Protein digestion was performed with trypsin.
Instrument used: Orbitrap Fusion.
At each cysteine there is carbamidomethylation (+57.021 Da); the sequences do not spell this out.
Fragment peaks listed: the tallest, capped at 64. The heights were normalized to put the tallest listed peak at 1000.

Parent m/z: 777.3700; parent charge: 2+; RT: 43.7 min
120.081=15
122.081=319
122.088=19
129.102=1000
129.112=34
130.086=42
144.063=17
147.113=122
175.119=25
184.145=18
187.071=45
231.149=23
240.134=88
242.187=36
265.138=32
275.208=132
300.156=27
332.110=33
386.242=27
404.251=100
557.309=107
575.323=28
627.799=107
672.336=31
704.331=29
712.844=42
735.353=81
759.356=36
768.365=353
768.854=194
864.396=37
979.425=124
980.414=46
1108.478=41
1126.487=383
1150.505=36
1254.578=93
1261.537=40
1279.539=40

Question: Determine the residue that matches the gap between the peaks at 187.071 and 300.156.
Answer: The residue mass of leucine or isoleucine (L/I) is 113.084, which matches the gap of 113.085.

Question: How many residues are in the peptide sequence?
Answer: 13 residues long.

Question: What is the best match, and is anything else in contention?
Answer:
1. EGLKFDESEDEKK, probability 99%

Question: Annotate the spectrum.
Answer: 120.081 is Imm-F; 129.102 is y1-H2O; 130.086 is y1-NH3; 147.113 is y1; 187.071 is b2; 242.187 is int(LK); 275.208 is y2; 300.156 is b3; 332.110 is int(DES); 386.242 is y3-H2O; 404.251 is y3; 557.309 is b5-H2O; 575.323 is b5; 627.799 is y10(2+); 672.336 is b6-H2O; 704.331 is b12(2+); 712.844 is y12(2+); 735.353 is y6; 768.365 is precursor-H2O(2+); 768.854 is precursor-NH3(2+); 864.396 is y7; 979.425 is y8; 1108.478 is y9-H2O; 1126.487 is y9; 1150.505 is b10; 1254.578 is y10; 1261.537 is b11-H2O; 1279.539 is b11

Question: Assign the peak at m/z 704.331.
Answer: You are looking at b12(2+) at m/z 704.331, which corresponds to the first 12 residues (EGLKFDESEDEK), charge 2+.